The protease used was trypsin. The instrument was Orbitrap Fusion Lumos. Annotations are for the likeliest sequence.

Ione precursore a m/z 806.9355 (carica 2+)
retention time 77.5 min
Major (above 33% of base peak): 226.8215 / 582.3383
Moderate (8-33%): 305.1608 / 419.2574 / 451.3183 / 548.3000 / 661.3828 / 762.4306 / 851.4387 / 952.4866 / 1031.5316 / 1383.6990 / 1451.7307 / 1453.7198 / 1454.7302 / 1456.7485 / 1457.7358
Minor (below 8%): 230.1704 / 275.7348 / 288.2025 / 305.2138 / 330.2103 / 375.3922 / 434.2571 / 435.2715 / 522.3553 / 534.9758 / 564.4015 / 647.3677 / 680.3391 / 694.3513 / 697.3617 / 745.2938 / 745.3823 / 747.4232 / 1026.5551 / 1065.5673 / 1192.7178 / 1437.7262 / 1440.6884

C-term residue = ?
Arginine, i.e. R.

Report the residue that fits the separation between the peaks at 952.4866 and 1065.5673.
The distance between the peaks is 113.0807, which fits the residue mass of leucine or isoleucine (L/I), 113.0841.

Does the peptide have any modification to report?
Affirmative: a TMTpro tag on the N-terminus and deamidation on N7.

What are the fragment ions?
y3 +IFR 435.2715, y4 +F 582.3383, y5 +N[Deamidated] 697.3617, y7 +PG 851.4387, y8 +T 952.4866, y9 +I 1065.5673, b1 +[TMTpro]-N 419.2574, b2 +E 548.3000, b3 +I 661.3828, b4 +T 762.4306, b7 +PGN[Deamidated] 1031.5316, y2-17 305.1608, y5-17 680.3391, cleaved tag 305.2138

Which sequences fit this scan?
[TMTpro]-NEITPGN[Deamidated]FIFR
Probability: 99%
Close rivals: none